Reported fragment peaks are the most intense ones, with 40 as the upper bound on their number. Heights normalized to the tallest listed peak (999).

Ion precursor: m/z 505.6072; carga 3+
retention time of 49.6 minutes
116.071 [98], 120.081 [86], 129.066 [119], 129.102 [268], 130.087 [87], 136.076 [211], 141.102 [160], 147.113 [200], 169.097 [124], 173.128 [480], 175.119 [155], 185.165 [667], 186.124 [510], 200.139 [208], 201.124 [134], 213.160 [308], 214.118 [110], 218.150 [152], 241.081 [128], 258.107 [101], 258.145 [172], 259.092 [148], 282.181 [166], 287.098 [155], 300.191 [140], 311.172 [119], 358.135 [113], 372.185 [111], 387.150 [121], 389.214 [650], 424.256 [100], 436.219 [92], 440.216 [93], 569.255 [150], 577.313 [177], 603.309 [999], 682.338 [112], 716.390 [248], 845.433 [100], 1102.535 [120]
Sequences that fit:
  LVSIGAEEIVDGNAK (99%)
Theoretical neutral mass: 1513.7988 Da | Error: +0.6 ppm | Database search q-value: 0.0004 | Neutral mass: 1513.800 Da | Residues whose order the peaks leave open: L1-V2, G5-E7, V10-D11, G12-N13
Labelled peaks:
116.071 [98] <none>, 120.081 [86] <none>, 129.066 [119] <internal GA>, 129.102 [268] <y1-H2O>, 130.087 [87] <y1-NH3>, 136.076 [211] <none>, 141.102 [160] <none>, 147.113 [200] <y1>, 169.097 [124] <none>, 173.128 [480] <none>, 175.119 [155] <none>, 185.165 [667] <a2>, 186.124 [510] <none>, 200.139 [208] <y2-H2O>, 201.124 [134] <y2-NH3>, 213.160 [308] <b2>, 214.118 [110] <none>, 218.150 [152] <y2>, 241.081 [128] <internal EE-H2O>, 258.107 [101] <internal GAE>, 258.145 [172] <internal SIG>, 259.092 [148] <internal EE>, 282.181 [166] <b3-H2O>, 287.098 [155] <internal DGN>, 300.191 [140] <b3>, 311.172 [119] <none>, 358.135 [113] <internal DGNA>, 372.185 [111] <y4-NH3>, 387.150 [121] <internal GAEE>, 389.214 [650] <y4>, 424.256 [100] <none>, 436.219 [92] <none>, 440.216 [93] <none>, 569.255 [150] <none>, 577.313 [177] <none>, 603.309 [999] <y6>, 682.338 [112] <none>, 716.390 [248] <y7>, 845.433 [100] <y8>, 1102.535 [120] <y11>

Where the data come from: Sample from Xenopus laevis. Digest: trypsin. Spectra were acquired on Q Exactive Plus.